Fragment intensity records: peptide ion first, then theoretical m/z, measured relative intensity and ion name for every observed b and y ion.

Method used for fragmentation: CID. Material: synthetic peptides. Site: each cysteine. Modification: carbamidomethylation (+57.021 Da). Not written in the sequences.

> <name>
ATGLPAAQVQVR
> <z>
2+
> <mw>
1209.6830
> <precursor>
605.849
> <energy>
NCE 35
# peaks
868.500, 1.00 <y8> | 434.754, 0.39 <y8²⁺> | 343.198, 0.20 <b4> | 700.410, 0.06 <y6> | 402.246, 0.05 <y3> | 501.314, 0.05 <y4>
629.373, 0.05 <y5> | 519.806, 0.04 <y10²⁺> | 582.325, 0.04 <b7> | 230.114, 0.03 <b3> | 440.250, 0.03 <b5> | 491.296, 0.03 <y9²⁺>
570.330, 0.03 <y11²⁺> | 274.187, 0.02 <y2> | 386.227, 0.02 <y7²⁺> | 511.287, 0.02 <b6> | 710.383, 0.02 <b8> | 771.447, 0.02 <y7>
809.452, 0.02 <b9> | 937.510, 0.02 <b10> | 1036.579, 0.02 <b11> | 1038.605, 0.02 <y10>
//

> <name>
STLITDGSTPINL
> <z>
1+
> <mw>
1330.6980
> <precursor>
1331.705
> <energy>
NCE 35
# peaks
876.431, 1.00 <b9> | 1200.611, 0.65 <b12> | 456.282, 0.54 <y4> | 1086.568, 0.53 <b11> | 917.457, 0.46 <y9> | 557.329, 0.35 <y5>
701.383, 0.30 <y7> | 688.351, 0.19 <b7> | 816.410, 0.19 <y8> | 1030.542, 0.18 <y10> | 1143.626, 0.12 <y11> | 775.383, 0.09 <b8>
644.361, 0.07 <y6> | 973.484, 0.05 <b10> | 516.303, 0.04 <b5> | 631.330, 0.04 <b6>
//

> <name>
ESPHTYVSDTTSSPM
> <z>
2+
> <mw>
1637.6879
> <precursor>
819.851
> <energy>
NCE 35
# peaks
1392.591, 1.00 <b13> | 247.111, 0.49 <y2> | 1305.559, 0.22 <b12> | 711.814, 0.20 <y13²⁺> | 334.143, 0.16 <y3> | 1016.432, 0.14 <b9>
1218.527, 0.13 <b11> | 755.330, 0.11 <y14²⁺> | 1117.480, 0.11 <b10> | 901.405, 0.09 <b8> | 696.799, 0.08 <b13²⁺> | 745.326, 0.08 <b14²⁺>
623.271, 0.06 <y6> | 924.398, 0.06 <y9> | 522.223, 0.05 <y5> | 715.305, 0.05 <b6> | 421.175, 0.04 <y4> | 653.283, 0.04 <b12²⁺>
738.297, 0.04 <y7> | 552.241, 0.03 <b5> | 1087.461, 0.03 <y10> | 1188.509, 0.02 <y11> | 451.194, 0.01 <b4> | 609.767, 0.01 <b11²⁺>
//

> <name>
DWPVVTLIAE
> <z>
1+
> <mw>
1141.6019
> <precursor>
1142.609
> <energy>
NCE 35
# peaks
924.519, 1.00 <b8> | 995.556, 0.69 <b9> | 811.435, 0.27 <b7> | 841.503, 0.09 <y8> | 597.303, 0.05 <b5> | 698.351, 0.04 <b6>
498.235, 0.03 <b4> | 645.382, 0.02 <y6> | 546.313, 0.01 <y5>
//

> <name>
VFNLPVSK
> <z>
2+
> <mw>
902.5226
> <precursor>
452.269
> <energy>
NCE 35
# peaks
657.393, 1.00 <y6> | 247.144, 0.31 <b2> | 430.266, 0.22 <y4> | 543.350, 0.14 <y5> | 361.187, 0.13 <b3> | 474.271, 0.08 <b4>
804.461, 0.08 <y7> | 402.734, 0.07 <y7²⁺> | 757.424, 0.03 <b7> | 234.145, 0.02 <y2> | 670.392, 0.02 <b6>
//

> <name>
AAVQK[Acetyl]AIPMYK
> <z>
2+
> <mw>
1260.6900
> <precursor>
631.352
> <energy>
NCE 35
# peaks
538.269, 1.00 <y4> | 724.435, 0.74 <b7> | 560.315, 0.18 <y9²⁺> | 722.391, 0.13 <y6> | 510.781, 0.12 <y8²⁺> | 611.351, 0.11 <b6>
1115.592, 0.11 <b10> | 540.314, 0.10 <b5> | 651.353, 0.10 <y5> | 892.496, 0.07 <y7> | 1020.555, 0.04 <y8> | 310.176, 0.03 <y2>
952.528, 0.03 <b9> | 441.217, 0.02 <y3> | 821.488, 0.02 <b8> | 370.208, 0.01 <b4> | 595.834, 0.01 <y10²⁺>
//

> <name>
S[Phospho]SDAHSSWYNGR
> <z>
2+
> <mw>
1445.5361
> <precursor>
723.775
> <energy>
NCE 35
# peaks
539.247, 1.00 <y9²⁺> | 869.390, 0.96 <y7> | 640.276, 0.71 <y11²⁺> | 503.728, 0.46 <y8²⁺> | 782.358, 0.44 <y6> | 509.247, 0.42 <y4>
695.326, 0.36 <y5> | 578.161, 0.31 <b5> | 1006.449, 0.27 <y8> | 596.760, 0.25 <y10²⁺> | 346.183, 0.20 <y3> | 636.719, 0.18 <b11²⁺>
1077.486, 0.12 <y9> | 370.065, 0.11 <b3> | 608.209, 0.09 <b10²⁺> | 752.225, 0.08 <b7> | 1101.367, 0.08 <b9> | 232.140, 0.06 <y2>
551.187, 0.06 <b9²⁺> | 938.304, 0.04 <b8> | 255.038, 0.03 <b2> | 1215.410, 0.03 <b10> | 441.102, 0.02 <b4> | 1272.432, 0.02 <b11>
391.683, 0.01 <y6²⁺> | 435.199, 0.01 <y7²⁺>
//

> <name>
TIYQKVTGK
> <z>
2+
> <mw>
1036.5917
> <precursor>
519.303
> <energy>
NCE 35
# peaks
412.237, 1.00 <y7²⁺> | 823.467, 0.88 <y7> | 660.404, 0.15 <y6> | 215.139, 0.14 <b2> | 532.345, 0.13 <y5> | 404.250, 0.11 <y4>
305.182, 0.10 <y3> | 468.779, 0.10 <y8²⁺> | 733.424, 0.07 <b6> | 834.472, 0.04 <b7> | 204.134, 0.03 <y2> | 378.202, 0.03 <b3>
506.261, 0.02 <b4> | 634.356, 0.02 <b5> | 891.493, 0.02 <b8>
//

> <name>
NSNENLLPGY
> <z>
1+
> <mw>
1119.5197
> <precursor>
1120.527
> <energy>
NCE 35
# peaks
785.379, 1.00 <b7> | 672.295, 0.12 <b6> | 449.239, 0.06 <y4> | 939.453, 0.06 <b9> | 445.168, 0.04 <b4> | 559.211, 0.02 <b5>
1006.484, 0.01 <y9>
//

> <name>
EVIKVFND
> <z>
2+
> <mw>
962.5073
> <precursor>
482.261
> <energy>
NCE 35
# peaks
248.088, 1.00 <y2> | 622.320, 0.92 <y5> | 494.225, 0.57 <y4> | 395.156, 0.49 <y3> | 735.404, 0.31 <y6> | 368.205, 0.18 <y6²⁺>
229.118, 0.09 <b2> | 415.742, 0.07 <b7²⁺> | 716.434, 0.05 <b6> | 342.202, 0.03 <b3> | 417.740, 0.03 <y7²⁺> | 470.297, 0.03 <b4>
569.366, 0.03 <b5> | 830.477, 0.03 <b7>
//